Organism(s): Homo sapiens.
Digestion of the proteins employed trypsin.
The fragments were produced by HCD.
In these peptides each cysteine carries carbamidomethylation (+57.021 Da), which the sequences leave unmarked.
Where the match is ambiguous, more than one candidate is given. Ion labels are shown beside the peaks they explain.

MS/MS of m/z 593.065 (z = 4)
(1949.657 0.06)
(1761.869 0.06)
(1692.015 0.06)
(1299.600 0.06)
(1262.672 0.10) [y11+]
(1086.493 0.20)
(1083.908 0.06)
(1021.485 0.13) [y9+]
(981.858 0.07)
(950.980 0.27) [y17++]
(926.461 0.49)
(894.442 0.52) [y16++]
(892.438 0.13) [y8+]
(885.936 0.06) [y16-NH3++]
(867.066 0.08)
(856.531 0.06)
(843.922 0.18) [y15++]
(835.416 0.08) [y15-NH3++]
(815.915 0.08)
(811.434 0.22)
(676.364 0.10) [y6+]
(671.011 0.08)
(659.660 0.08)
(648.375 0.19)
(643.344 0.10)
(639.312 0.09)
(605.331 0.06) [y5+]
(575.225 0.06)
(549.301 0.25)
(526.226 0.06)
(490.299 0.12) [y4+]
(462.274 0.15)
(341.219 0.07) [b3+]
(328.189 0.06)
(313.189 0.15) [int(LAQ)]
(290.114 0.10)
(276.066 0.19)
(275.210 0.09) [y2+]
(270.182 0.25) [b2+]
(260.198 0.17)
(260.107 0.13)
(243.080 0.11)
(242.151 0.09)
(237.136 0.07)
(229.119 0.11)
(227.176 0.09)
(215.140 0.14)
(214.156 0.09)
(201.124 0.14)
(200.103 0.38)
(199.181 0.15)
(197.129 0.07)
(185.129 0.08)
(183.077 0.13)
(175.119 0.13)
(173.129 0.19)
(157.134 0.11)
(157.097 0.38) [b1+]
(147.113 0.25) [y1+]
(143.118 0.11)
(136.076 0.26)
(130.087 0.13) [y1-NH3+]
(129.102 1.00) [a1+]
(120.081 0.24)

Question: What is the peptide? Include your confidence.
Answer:
* (carb)-ILAQITGTEHLKESEADNTKK 99%

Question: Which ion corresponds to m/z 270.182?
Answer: The peak at m/z 270.182 belongs to b2+, i.e. the first 2 residues (IL), charge 1+.

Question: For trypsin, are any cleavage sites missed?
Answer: Missed after K12 and K20; count 2.

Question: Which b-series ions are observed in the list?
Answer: b1, b2 and b3.

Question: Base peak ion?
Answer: The ion a1+ gives the peak at m/z 129.102; it corresponds to the first residue (I), charge 1+, minus CO.